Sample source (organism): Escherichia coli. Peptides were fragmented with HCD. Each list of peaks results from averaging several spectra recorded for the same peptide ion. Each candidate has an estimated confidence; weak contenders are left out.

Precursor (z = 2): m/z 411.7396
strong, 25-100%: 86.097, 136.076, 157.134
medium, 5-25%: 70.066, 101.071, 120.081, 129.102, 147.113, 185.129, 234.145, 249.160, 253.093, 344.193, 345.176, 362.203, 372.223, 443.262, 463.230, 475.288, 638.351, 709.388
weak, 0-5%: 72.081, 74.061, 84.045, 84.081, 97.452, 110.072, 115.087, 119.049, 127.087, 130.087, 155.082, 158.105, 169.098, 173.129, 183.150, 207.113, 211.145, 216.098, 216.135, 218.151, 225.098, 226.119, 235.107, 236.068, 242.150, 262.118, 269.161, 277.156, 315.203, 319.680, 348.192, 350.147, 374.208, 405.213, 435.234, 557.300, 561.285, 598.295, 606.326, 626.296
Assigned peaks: y1 = 147.113 | y2 = 234.145 | y3 = 362.203 | y4 = 475.288 | y5 = 638.351 | y5++ = 319.680 | y6 = 709.388 | b2 = 185.129 | b3 = 348.192 | y1-H2O = 129.102 | y1-NH3 = 130.087 | y2-H2O = 216.135 | y3-H2O = 344.193 | y3-NH3 = 345.176 | b4-H2O = 443.262 | a2 = 157.134 | int. AY-CO = 207.113 | int. QS = 216.098 | int. AY = 235.107 | int. LQ = 242.150 | int. YL-CO = 249.160 | int. YL = 277.156 | int. YLQ = 405.213 | imm(Q-NH3) = 84.045 | imm(K-NH3) = 84.081 | imm(L/I) = 86.097 | imm(Q) = 101.071 | imm(Y) = 136.076
Rank 1: LAYLQSK
ID confidence: 80%
Lower-ranked matches: IAYLQSK (20%)